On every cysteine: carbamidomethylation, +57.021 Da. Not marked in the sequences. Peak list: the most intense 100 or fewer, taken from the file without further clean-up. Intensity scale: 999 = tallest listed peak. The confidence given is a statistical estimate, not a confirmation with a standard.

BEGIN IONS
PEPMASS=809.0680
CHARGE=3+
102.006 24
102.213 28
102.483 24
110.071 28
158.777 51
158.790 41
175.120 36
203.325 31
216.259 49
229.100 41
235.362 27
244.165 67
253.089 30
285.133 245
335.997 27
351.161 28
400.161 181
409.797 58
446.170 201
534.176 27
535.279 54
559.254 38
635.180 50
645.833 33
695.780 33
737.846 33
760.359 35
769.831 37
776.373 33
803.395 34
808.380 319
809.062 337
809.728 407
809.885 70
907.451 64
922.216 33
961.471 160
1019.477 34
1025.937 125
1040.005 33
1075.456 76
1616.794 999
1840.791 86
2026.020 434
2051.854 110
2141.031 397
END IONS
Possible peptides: unknown

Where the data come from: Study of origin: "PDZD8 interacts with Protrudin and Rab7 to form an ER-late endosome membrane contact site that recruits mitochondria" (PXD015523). Taxonomy: Homo sapiens. The study identifies interaction partners of the ER protein PDZD8 and of Protrudin (ZFYVE27) to characterise an ER–late endosome membrane contact site. Endogenous proteins were immunoprecipitated from crosslinked HCT116 cells with anti-PDZD8 or anti-Protrudin antibodies, or without antibody as control, in three biological replicates each, and analysed by label-free mass spectrometry. Digestion enzyme: trypsin. The instrument was Q Exactive Plus. Where isotope peaks gave a fragment's charge, it was converted to its singly charged m/z.